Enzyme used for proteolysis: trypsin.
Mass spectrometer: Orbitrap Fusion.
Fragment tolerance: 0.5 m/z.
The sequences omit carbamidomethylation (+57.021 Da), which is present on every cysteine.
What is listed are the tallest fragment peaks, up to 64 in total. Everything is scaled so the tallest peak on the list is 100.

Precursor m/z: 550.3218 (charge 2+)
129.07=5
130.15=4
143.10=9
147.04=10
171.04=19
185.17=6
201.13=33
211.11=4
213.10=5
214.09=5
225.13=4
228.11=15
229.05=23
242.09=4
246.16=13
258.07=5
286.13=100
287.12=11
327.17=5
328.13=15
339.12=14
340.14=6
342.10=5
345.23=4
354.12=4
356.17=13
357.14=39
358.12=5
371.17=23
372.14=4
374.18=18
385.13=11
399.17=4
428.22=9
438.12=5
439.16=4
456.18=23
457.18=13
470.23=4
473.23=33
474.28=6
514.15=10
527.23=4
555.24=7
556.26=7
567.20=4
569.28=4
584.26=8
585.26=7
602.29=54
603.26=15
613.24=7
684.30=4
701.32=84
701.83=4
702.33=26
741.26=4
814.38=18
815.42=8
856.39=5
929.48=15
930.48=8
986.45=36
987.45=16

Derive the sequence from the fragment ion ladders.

Charge 2+ and m/z 550.3218 put the neutral mass of the precursor at 1098.629 Da.

Stepping through the y ions from the C-terminus, beginning from water plus a proton (19.018):
y1 147.04: +128.02 = K/Q
y2 246.16: +99.12 = V
y3 374.18: +128.02 = K/Q
y4 473.23: +99.05 = V
y5 602.29: +129.06 = E
y6 701.32: +99.03 = V
y7 814.38: +113.06 = L/I
y8 929.48: +115.10 = D
y9 986.45: +56.97 = G
From: last y ion; to: whole peptide (MH+); difference: 113.19 = L/I

The b-ion series, read from the N-terminus, with a start of 1.007 (one proton):
b2 171.04: +170.03 = a gap that fits A + V, or G + L/I (order open)
b3 286.13: +115.09 = D
b4 399.17: +113.04 = L/I

The peptide in the match is LGDIVEVQVK, at 1098.628 Da by calculation. The masses do not tell L from I or K from Q, so that choice is not read from the ladders.

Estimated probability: 99%
Marked peaks:
286.13,b3
701.32,y6
602.29,y5
357.14,y3-NH3
986.45,y9
473.23,y4
229.05,y2-NH3
456.18,y4-NH3 or y8-H2O^2
371.17,a4
171.04,b2
814.38,y7
374.18,y3
987.45,y9+i
929.48,y8
228.11,y2-H2O
603.26,y5+i
356.17,y3-H2O
246.16,y2
147.04,y1
143.10,a2
584.26,y5-H2O
930.48,y8+i
815.42,y7+i
474.28,y4+i
129.07,y1-H2O
258.07,a3
358.12,y3-NH3+i
399.17,b4
470.23,a5
684.30,y6-NH3